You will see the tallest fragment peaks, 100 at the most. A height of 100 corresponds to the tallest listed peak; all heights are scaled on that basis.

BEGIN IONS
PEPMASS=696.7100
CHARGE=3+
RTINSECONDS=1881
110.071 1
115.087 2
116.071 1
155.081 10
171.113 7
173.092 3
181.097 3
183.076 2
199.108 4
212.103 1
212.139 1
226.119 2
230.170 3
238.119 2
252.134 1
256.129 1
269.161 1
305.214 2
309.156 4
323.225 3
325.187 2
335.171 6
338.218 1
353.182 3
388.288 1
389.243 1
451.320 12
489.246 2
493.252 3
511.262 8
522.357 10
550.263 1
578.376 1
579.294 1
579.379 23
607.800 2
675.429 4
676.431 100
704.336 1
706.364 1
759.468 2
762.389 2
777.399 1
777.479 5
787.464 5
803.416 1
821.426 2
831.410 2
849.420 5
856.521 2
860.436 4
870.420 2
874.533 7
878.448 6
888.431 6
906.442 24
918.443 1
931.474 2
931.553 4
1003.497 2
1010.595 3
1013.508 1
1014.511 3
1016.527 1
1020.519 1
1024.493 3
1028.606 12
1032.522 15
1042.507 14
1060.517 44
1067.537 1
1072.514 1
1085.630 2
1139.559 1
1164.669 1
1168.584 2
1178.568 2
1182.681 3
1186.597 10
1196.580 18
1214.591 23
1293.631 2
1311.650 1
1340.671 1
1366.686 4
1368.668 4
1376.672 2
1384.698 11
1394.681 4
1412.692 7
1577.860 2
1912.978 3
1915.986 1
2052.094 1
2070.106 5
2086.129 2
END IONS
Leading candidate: EAGPRPPGSGPGPGPTPGAK[TMTpro], probability 99%
Chemical formula: C85[13C]7H147N25[15N]2O28 | Mass error: -0.1 ppm | Share of listed intensity explained: 83% | Cleavages seen: 13 of 19 | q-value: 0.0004 | Species: Rattus norvegicus
Interpreted peaks:
ion	m/z
internal-GP	155.081
internal-PT-CO	171.113
a2	173.092
internal-PT-H2O	181.097
b2-H2O	183.076
internal-PT	199.108
internal-GPG	212.103
internal-AGP	226.119
internal-GPT-H2O	238.119
internal-PPG	252.134
internal-GPT	256.129
intact tag	305.214
internal-GPGP	309.156
internal-PGPT	353.182
y5++	389.243
y1	451.320
b5-H2O	493.252
b5	511.262
y2	522.357
b13++	579.294
y3	579.379
b14++	607.800
y4	676.431
y5-H2O	759.468
b8	762.389
y5	777.479
a9	821.426
b9-H2O	831.410
b9	849.420
y6-H2O	856.521
y6	874.533
a10	878.448
b10-H2O	888.431
b10	906.442
y7	931.553
b11	1003.497
y8-H2O	1010.595
y8	1028.606
a12	1032.522
b12-H2O	1042.507
b12	1060.517
y9	1085.630
b13-H2O	1139.559
y10-H2O	1164.669
y10	1182.681
a14	1186.597
b14-H2O	1196.580
b14	1214.591
b15-H2O	1293.631
b15	1311.650
a16	1384.698
b16-H2O	1394.681
b16	1412.692
y15	1577.860

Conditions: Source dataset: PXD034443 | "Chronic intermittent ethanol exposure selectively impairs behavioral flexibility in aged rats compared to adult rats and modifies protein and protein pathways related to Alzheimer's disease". The origin of the sample is Rattus norvegicus. Sample conditions: material: hippocampus; time: young adult (8 weeks old at start); tmt mix: ethanol gavage and water gavage rats; fraction: 16. Enzyme used for proteolysis: trypsin. The instrument used was Q Exactive HF.